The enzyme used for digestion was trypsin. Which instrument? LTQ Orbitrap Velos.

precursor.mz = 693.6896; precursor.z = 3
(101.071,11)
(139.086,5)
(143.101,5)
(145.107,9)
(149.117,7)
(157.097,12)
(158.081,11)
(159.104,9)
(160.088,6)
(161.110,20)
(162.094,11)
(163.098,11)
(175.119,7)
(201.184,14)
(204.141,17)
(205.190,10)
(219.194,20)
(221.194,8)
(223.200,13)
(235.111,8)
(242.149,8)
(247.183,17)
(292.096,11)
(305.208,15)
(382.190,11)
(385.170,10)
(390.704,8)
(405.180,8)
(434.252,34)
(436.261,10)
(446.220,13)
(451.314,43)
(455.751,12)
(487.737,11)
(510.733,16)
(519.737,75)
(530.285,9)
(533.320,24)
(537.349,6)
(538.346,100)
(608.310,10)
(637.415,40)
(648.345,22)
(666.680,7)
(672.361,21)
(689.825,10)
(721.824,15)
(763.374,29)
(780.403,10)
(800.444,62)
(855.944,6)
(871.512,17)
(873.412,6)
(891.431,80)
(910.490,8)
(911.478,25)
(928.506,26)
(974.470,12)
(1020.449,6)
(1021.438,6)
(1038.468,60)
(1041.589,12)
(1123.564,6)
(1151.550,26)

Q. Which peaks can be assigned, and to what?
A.
538.346	y2
891.431	b5
800.444	y4
1038.468	b6
451.314	y1
637.415	y3
434.252	b1
763.374	b4
1151.550	b7
928.506	y5
911.478	y5-17
533.320	b2
648.345	b3
974.470	b6-64
1041.589	y6
455.751	y5-18(2+)
101.071	immonium Q
292.096	int(QM[+31.9898])
405.180	int(LQM[+31.9898])
242.149	int(LQ)
910.490	y5-18
1021.438	b6-17
873.412	b5-18
1020.449	b6-18

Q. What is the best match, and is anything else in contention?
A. [+304.2054]-EVDDQM[+15.9949]LQM[+31.9898]VSK[+304.2054], probability 90%